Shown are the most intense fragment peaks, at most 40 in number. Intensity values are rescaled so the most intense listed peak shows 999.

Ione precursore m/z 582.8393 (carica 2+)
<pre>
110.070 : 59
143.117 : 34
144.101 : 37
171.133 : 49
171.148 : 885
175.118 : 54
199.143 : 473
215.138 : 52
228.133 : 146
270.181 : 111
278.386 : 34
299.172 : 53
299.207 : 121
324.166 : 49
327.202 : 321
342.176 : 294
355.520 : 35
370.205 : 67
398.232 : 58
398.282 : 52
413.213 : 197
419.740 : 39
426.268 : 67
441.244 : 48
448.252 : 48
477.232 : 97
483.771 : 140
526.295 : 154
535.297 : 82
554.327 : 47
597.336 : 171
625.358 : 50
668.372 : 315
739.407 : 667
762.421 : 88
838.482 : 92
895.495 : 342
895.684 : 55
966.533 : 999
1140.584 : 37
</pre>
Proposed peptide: VVAGVAT[Formyl]ALAHK (less likely, 35%)
Neutral mass: 1163.664 Da
Assigned peaks:
m/z 110.070: imm H
m/z 171.148: a2
m/z 199.143: b2
m/z 228.133: int VAG
m/z 270.181: b3
m/z 299.172: int AGVA
m/z 299.207: a4
m/z 327.202: b4
m/z 370.205: y7^2
m/z 419.740: y8^2
m/z 426.268: b5
m/z 448.252: y9^2
m/z 483.771: y10^2
m/z 668.372: y6
m/z 739.407: y7
m/z 838.482: y8
m/z 895.495: y9
m/z 966.533: y10

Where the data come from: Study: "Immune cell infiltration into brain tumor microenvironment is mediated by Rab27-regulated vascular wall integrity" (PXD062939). Sampled organism(s): Mus musculus. Peptides were generated by digestion with trypsin. These spectra were measured on Orbitrap Fusion.